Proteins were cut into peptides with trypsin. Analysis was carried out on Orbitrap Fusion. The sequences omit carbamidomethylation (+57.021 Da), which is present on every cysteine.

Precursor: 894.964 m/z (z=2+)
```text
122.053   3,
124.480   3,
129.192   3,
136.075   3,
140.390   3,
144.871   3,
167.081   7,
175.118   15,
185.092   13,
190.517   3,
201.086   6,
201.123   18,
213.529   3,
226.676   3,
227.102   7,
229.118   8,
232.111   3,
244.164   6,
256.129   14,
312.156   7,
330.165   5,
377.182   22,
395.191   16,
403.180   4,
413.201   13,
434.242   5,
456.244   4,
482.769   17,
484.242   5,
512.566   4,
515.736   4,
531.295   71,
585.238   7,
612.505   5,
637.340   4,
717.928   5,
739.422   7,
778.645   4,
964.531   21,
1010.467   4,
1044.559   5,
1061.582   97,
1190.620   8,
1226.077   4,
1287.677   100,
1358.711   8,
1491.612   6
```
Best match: EVTTAPEPPQSLNLHR
Confidence: 99%
Calculated monoisotopic mass: 1787.9166 Da; Share of listed intensity explained: 73%; Bond coverage: 9 of 15; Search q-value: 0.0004; Measured neutral mass: 1787.913 Da
Annotated peaks:
175.118	y1
739.422	y6
964.531	y8
482.769	y8²⁺
1061.582	y9
531.295	y9²⁺
1190.620	y10
1287.677	y11
1358.711	y12
229.118	b2
330.165	b3
1044.559	y9-NH3
312.156	b3-H2O
413.201	b4-H2O
484.242	b5-H2O
201.123	a2
227.102	internal PE
395.191	internal APEP